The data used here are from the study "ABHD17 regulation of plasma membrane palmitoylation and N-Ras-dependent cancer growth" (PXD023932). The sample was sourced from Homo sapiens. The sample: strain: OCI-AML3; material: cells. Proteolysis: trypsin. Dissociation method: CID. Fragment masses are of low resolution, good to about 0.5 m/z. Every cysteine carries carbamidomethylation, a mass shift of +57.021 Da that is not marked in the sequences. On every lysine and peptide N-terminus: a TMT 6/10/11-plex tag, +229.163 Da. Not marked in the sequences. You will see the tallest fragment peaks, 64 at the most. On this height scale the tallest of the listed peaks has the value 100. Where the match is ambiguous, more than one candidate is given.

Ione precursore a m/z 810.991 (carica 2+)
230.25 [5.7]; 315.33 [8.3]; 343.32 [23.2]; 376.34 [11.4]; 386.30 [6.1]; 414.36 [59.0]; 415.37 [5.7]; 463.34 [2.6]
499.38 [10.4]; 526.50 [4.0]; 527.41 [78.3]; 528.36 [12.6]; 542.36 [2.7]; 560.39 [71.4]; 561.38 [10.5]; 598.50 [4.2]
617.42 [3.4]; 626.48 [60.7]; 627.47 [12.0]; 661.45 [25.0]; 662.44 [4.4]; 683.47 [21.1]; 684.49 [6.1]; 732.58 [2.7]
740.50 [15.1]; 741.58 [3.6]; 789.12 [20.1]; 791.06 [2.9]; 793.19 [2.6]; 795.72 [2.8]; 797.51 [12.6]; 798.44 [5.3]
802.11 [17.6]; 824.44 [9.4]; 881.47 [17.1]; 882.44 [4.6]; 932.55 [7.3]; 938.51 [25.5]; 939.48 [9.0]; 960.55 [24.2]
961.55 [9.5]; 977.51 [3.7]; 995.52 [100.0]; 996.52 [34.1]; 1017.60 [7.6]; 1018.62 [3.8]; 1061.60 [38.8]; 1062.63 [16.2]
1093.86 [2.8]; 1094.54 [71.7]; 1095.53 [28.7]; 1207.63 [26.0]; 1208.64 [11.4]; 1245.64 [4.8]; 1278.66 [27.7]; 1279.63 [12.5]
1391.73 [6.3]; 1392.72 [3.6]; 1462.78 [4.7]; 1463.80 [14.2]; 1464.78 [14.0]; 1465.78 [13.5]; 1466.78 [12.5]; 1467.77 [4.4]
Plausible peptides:
  LAIVGGGYTPSK (99%)
Modified residues: only the fixed ones | Molecular formula: C69[13C]8H127N15[15N]2O20 | Explained intensity: 88% | Backbone bonds with an ion: 11 of 11 | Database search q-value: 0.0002 | Species: Homo sapiens | Observed mass: 1619.967 Da
Assignments:
230.25 [5.7] ?; 315.33 [8.3] a1; 343.32 [23.2] b1; 376.34 [11.4] y1; 386.30 [6.1] a2; 414.36 [59.0] b2; 415.37 [5.7] b2 isotope; 463.34 [2.6] y2
499.38 [10.4] a3; 526.50 [4.0] ?; 527.41 [78.3] b3; 528.36 [12.6] b3 isotope; 542.36 [2.7] y3-H2O; 560.39 [71.4] y3; 561.38 [10.5] y3 isotope; 598.50 [4.2] a4
617.42 [3.4] ?; 626.48 [60.7] b4; 627.47 [12.0] b4 isotope; 661.45 [25.0] y4; 662.44 [4.4] y4 isotope; 683.47 [21.1] b5; 684.49 [6.1] b5 isotope; 732.58 [2.7] ?
740.50 [15.1] b6; 741.58 [3.6] b6 isotope; 789.12 [20.1] ?; 791.06 [2.9] ?; 793.19 [2.6] ?; 795.72 [2.8] ?; 797.51 [12.6] b7; 798.44 [5.3] b7 isotope
802.11 [17.6] precursor-H2O²⁺; 824.44 [9.4] y5; 881.47 [17.1] y6; 882.44 [4.6] y6 isotope; 932.55 [7.3] a8; 938.51 [25.5] y7; 939.48 [9.0] y7 isotope; 960.55 [24.2] b8
961.55 [9.5] b8 isotope; 977.51 [3.7] y8-H2O; 995.52 [100.0] y8; 996.52 [34.1] y8 isotope; 1017.60 [7.6] ?; 1018.62 [3.8] ?; 1061.60 [38.8] b9; 1062.63 [16.2] b9 isotope
1093.86 [2.8] ?; 1094.54 [71.7] y9; 1095.53 [28.7] y9 isotope; 1207.63 [26.0] y10; 1208.64 [11.4] y10 isotope; 1245.64 [4.8] b11; 1278.66 [27.7] y11; 1279.63 [12.5] y11 isotope
1391.73 [6.3] ?; 1392.72 [3.6] ?; 1462.78 [4.7] ?; 1463.80 [14.2] ?; 1464.78 [14.0] ?; 1465.78 [13.5] ?; 1466.78 [12.5] ?; 1467.77 [4.4] ?